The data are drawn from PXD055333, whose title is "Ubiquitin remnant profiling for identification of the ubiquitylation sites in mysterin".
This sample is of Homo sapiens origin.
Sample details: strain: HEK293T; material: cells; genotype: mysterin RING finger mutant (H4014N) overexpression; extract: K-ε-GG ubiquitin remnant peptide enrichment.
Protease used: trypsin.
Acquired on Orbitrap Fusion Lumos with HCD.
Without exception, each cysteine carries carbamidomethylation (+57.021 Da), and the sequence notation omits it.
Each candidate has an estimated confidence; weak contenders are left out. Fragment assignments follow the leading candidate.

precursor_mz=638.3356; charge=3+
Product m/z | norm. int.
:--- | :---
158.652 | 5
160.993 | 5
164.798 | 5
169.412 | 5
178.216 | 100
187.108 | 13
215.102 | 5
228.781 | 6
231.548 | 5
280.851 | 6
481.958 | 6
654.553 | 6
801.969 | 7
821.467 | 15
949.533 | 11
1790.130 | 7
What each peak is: 821.467 = y6 | 187.108 = a2 | 949.533 = y7 | 215.102 = b2
Sequence: DVDNLFFLQGFLK(gg)SR (tentative, 60%)